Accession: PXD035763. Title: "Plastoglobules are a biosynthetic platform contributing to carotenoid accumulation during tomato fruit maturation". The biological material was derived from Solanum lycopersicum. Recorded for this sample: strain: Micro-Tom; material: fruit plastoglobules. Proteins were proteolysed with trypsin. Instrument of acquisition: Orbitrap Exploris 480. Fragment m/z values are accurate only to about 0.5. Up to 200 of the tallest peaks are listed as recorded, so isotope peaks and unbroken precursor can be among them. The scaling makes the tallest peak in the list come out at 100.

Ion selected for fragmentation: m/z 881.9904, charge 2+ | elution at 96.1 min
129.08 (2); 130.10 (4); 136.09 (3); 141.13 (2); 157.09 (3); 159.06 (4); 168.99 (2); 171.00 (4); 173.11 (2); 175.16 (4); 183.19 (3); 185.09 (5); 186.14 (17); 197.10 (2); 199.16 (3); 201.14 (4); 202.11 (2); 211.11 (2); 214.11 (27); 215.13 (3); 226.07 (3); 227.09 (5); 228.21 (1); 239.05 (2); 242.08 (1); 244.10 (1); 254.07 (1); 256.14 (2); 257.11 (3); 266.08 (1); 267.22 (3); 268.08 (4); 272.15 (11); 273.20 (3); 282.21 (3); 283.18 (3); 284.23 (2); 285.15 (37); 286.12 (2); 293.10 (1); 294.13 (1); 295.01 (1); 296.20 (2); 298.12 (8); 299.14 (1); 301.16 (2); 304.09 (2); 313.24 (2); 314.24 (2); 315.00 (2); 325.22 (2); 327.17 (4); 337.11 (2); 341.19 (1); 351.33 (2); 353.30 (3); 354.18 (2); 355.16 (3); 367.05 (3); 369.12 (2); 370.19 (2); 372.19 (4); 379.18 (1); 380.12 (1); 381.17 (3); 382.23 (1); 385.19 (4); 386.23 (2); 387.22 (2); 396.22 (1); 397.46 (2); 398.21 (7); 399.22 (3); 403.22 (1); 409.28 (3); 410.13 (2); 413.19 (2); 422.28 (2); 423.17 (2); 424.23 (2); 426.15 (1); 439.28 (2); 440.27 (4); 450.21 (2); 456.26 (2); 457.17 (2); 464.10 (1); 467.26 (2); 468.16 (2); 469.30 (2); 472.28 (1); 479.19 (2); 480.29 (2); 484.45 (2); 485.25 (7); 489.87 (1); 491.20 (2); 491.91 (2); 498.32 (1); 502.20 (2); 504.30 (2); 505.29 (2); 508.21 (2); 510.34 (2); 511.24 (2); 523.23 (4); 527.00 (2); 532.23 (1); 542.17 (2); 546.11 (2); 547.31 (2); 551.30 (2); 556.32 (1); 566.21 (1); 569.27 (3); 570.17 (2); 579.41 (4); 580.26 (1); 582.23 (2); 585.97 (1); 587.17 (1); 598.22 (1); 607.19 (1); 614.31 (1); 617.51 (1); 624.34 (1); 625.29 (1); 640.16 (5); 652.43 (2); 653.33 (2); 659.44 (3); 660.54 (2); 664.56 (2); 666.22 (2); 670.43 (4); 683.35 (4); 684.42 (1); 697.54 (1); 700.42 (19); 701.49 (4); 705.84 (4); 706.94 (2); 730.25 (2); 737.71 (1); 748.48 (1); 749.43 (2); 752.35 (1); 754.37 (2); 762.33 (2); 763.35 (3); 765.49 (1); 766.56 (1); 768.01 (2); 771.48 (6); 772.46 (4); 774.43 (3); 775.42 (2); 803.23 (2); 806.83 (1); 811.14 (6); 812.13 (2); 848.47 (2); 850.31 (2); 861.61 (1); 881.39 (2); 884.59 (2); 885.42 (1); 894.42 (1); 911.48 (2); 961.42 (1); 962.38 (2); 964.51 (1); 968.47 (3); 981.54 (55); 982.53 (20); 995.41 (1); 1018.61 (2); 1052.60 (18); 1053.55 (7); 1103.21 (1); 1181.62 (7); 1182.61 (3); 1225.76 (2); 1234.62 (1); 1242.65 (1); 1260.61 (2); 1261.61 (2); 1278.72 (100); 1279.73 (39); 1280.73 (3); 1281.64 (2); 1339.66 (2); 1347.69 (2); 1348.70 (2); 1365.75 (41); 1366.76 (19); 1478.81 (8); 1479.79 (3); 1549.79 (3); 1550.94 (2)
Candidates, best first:
- NVALSPEAPLAPVTVER, 0.99
Theoretical neutral mass: 1761.9625 Da | Error: +2.1 ppm | Backbone bonds with an ion: 12 of 16 | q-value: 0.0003 | Protein: Caleosin (LOC101244941, A0A3Q7JD10) | Precursor neutral mass: 1761.966 Da | Stretches of unproven order: N1-V2, P12-V13, T14-E16
Fragment assignments: y1 +R = 175.16; y4 +TVE = 504.30; y6 +PV = 700.42; y7 +A = 771.48; y8 +L = 884.59; y9 +P = 981.54; y10 +A = 1052.60; y11 +E = 1181.62; y12 +P = 1278.72; y13 +S = 1365.75; y14 +L = 1478.81; y15 +A = 1549.79; b2 +NV = 214.11; b3 +A = 285.15; b4 +L = 398.21; b5 +S = 485.25; y1-18 = 157.09; y3-18 = 385.19; b2-17 = 197.10; b3-18 = 267.22; b3-17 = 268.08; b4-17 = 381.17; b5-17 = 468.16; a2 = 186.14; a3 = 257.11; b4 isotope = 399.22; y6 isotope = 701.49; y8 isotope = 885.42; y9 isotope = 982.53; y10 isotope = 1053.55; y11 isotope = 1182.61; y12 isotope = 1279.73; y13 isotope = 1366.76; y14 isotope = 1479.79; y15 isotope = 1550.94